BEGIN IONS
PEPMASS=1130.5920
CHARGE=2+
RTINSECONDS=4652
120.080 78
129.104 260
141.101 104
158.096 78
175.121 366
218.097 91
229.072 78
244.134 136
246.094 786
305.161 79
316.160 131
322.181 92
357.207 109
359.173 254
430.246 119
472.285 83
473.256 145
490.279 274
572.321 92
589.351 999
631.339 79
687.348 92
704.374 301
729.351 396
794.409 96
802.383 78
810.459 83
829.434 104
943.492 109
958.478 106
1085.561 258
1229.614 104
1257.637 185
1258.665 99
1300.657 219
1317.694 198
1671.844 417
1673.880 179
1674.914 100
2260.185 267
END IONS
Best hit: MNILDKIDAASLRDDVPAFR
Assignment confidence: 0.99
Elemental formula: C98H162N28O31S; Intensity explained: 72%; From protein: Large ribosomal subunit protein bL19 (rplS, Q8NNZ0); Precursor neutral mass: 2259.169 Da
What each peak is:
175.121: y1
322.181: y2
490.279: y4
589.351: y5
704.374: y6
1317.694: y12
1673.880: y15
246.094: b2
359.173: b3
943.492: b8
1085.561: b10
1671.844: b15
305.161: y2-NH3
473.256: y4-NH3
572.321: y5-NH3
687.348: y6-NH3
802.383: y7-NH3
958.478: y8-NH3
1229.614: y11-NH3
1300.657: y12-NH3
810.459: b7-H2O
218.097: a2
2260.185: prec
120.080: imm F

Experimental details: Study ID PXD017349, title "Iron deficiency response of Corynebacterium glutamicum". Organism(s): Corynebacterium glutamicum ATCC 13032. For digestion, trypsin was used. Acquisition instrument: TripleTOF 6600.